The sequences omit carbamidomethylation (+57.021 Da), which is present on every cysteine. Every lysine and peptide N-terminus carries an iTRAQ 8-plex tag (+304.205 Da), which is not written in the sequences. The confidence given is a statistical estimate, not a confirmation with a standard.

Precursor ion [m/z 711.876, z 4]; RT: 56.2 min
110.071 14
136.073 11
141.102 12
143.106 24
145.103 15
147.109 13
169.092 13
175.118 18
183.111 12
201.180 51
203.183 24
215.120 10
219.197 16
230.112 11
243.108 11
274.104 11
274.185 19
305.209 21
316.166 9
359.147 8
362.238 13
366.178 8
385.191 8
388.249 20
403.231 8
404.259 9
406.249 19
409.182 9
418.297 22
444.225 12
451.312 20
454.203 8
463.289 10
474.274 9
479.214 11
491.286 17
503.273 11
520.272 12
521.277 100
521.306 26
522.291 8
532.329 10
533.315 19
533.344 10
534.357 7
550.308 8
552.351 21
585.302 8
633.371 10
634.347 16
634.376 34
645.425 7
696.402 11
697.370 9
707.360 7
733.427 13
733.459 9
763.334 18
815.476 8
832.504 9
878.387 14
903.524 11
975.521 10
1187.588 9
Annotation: 175.118 (y1), 274.185 (y2), 403.231 (y3), 474.274 (y4), 763.334 (y6), 521.277 (b2), 634.376 (b3), 733.427 (b4), 585.302 (y5-H2O), 503.273 (b2-H2O), 707.360 (precursor-H2O^4+), 316.166 (PAF internal), 305.209 (cleaved tag)
Suggested sequence: TDLVPAFQNLMKDCEAEVR (high)
Chemical formula: C109[13C]14H202N32[15N]2O38S2; Intensity explained: 29%; Cleavages seen: 8 of 18; Order taken from the database: T1-D2, P5-D13, C14-E15

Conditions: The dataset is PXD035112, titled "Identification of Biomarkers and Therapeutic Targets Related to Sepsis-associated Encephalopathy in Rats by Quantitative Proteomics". organism=Rattus norvegicus. Experimental condition: strain: Sprague-Dawley; material: whole brain tissue; time: 24 h after surgery; mixed groups: cecal ligation and puncture sepsis and sham surgery. The peptides come from proteins digested with trypsin. The mass spectrometer used for acquisition was TripleTOF 5600.